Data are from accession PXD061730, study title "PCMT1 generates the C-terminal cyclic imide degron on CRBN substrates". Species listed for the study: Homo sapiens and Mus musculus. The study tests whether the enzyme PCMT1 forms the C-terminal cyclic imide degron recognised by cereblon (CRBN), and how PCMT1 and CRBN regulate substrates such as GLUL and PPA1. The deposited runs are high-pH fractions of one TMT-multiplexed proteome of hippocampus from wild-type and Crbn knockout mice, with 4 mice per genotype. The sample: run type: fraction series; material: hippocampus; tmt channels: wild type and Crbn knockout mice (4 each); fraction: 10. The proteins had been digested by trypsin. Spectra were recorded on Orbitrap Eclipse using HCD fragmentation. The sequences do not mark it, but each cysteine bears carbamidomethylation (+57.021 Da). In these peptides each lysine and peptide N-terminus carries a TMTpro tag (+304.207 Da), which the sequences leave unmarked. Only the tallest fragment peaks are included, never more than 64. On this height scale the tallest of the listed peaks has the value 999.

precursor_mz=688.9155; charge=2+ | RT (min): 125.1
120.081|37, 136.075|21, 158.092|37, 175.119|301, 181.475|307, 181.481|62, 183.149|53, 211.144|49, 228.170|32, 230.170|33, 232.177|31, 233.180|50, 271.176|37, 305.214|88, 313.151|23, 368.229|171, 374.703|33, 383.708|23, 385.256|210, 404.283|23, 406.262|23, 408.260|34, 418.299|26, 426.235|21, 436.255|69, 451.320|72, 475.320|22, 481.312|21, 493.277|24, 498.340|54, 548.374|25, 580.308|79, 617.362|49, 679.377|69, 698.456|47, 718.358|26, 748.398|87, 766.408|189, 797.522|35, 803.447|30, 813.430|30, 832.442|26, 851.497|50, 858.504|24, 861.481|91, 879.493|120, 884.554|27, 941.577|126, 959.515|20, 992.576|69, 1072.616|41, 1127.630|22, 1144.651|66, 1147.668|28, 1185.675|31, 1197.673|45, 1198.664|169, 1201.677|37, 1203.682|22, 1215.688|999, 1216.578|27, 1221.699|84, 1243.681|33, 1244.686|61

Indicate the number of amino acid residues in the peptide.
Length: 10 residues.

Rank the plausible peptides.
MGSVSLIPLR
Posterior probability: 99%

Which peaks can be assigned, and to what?
* 158.092 = y1-NH3
* 175.119 = y1
* 271.176 = y2-NH3
* 305.214 = whole tag
* 368.229 = y3-NH3
* 385.256 = y3
* 408.260 = a1
* 436.255 = b1
* 481.312 = y4-NH3
* 493.277 = b2
* 498.340 = y4
* 580.308 = b3
* 679.377 = b4
* 698.456 = y6
* 748.398 = b5-H2O
* 766.408 = b5
* 797.522 = y7
* 851.497 = a6
* 861.481 = b6-H2O
* 879.493 = b6
* 884.554 = y8
* 941.577 = y9
* 992.576 = b7

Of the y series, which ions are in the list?
y1, y3, y4, y6, y7, y8 and y9.